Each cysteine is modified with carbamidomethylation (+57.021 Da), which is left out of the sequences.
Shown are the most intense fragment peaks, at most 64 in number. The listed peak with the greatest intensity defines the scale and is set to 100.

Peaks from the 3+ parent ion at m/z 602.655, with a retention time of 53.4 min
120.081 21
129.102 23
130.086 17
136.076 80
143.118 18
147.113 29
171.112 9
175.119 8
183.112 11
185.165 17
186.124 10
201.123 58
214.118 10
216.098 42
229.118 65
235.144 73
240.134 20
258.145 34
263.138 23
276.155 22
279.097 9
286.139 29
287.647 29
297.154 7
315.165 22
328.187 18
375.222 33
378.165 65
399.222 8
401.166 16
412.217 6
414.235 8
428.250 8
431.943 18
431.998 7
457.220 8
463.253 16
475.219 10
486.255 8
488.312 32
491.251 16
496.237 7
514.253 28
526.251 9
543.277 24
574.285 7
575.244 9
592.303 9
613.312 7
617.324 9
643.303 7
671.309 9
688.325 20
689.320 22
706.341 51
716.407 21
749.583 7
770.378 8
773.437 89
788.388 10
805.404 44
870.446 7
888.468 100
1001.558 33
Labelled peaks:
m/z 129.102: y1-18
m/z 130.086: y1-17
m/z 136.076: imm(Y)
m/z 143.118: int GI-28
m/z 147.113: y1
m/z 171.112: int GI
m/z 186.124: int NV-28
m/z 201.123: int DI-28
m/z 214.118: int NV
m/z 216.098: int TN
m/z 229.118: int DI
m/z 235.144: a2
m/z 258.145: y2-18
m/z 263.138: b2
m/z 276.155: y2
m/z 279.097: int YD
m/z 286.139: int LDG
m/z 297.154: int TNV-18
m/z 315.165: int TNV
m/z 328.187: int VLD
m/z 375.222: y3
m/z 378.165: b3
m/z 399.222: int LDGI
m/z 401.166: int DGID
m/z 428.250: int ITNV
m/z 463.253: a4
m/z 488.312: y4
m/z 491.251: b4
m/z 574.285: b5-18
m/z 592.303: b5
m/z 688.325: b6-18
m/z 689.320: b6-17
m/z 706.341: b6
m/z 716.407: y6
m/z 773.437: y7
m/z 788.388: b7-17
m/z 805.404: b7
m/z 870.446: y8-18
m/z 888.468: y8
m/z 1001.558: y9
Peptide matches:
#1 VYDITNVLDGIDLVEK	firm, 99%
PTMs: none; Molecular formula: C81H132N18O28; Theoretical neutral mass: 1804.9458 Da; Share of listed intensity explained: 80%; Cleavages seen: 13 of 15; Protein: Transcription factor E2F6 (E2F6, O75461); Location: 103-118; Neutral mass: 1804.943 Da; Residues the ladder does not order: V1-Y2, I11-D12

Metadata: The material is from Homo sapiens. The digestion used trypsin. The experiment used HCD for fragmentation.